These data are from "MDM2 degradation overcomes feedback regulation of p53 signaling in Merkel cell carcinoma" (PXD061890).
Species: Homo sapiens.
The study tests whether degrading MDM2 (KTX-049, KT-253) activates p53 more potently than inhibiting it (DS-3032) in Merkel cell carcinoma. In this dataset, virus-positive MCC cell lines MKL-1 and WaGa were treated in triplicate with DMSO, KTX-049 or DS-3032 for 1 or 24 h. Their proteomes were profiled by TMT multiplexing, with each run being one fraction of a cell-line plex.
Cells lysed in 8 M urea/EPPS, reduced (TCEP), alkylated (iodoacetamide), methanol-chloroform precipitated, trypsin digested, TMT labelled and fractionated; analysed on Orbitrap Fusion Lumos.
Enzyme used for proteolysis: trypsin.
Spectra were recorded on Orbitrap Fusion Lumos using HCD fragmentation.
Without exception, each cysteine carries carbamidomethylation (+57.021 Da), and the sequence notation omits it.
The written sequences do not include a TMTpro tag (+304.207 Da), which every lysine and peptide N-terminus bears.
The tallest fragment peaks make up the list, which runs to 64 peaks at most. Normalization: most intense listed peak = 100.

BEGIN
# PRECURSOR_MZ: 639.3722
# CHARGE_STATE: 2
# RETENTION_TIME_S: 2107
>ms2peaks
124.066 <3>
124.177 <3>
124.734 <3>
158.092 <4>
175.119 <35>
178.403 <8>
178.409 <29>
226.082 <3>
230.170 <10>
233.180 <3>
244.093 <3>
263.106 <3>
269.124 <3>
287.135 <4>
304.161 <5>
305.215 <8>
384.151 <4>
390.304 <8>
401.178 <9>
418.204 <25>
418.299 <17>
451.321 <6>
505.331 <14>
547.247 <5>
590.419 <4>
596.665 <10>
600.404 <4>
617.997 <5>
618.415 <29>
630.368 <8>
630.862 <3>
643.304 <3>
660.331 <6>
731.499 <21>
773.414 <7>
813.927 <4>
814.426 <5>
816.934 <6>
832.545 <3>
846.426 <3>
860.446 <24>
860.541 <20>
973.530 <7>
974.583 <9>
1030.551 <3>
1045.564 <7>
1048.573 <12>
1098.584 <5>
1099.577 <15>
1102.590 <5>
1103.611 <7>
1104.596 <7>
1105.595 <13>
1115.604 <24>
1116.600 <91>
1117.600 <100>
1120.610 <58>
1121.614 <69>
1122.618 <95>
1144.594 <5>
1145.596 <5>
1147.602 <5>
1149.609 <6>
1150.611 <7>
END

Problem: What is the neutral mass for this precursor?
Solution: 1276.730 Da, found by subtracting 1.00728 from the m/z and multiplying the difference by 2.

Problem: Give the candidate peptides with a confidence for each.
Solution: LSLLENER - 99%

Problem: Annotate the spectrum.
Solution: y1-17 = 158.092, y1 = 175.119, y2-17 = 287.135, y2 = 304.161, intact tag = 305.215, a1 = 390.304, y3-17 = 401.178, y3 = 418.204, b1 = 418.299, b2 = 505.331, y4 = 547.247, a3 = 590.419, b3-18 = 600.404, b3 = 618.415, parent-18(2+) = 630.368, parent-17(2+) = 630.862, y5-17 = 643.304, y5 = 660.331, b4 = 731.499, y6 = 773.414, a5 = 832.545, y7 = 860.446, b5 = 860.541, b6 = 974.583

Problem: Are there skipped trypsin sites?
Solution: The peptide contains none.

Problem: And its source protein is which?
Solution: Ankyrin repeat domain-containing protein 24 (ANKRD24, Q8TF21), residues 395 to 402.

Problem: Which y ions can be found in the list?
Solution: y1, y2, y3, y4, y5, y6 and y7.

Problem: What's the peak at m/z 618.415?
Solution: You are looking at b3 at m/z 618.415, which corresponds to the first 3 residues (LSL), charge 1+.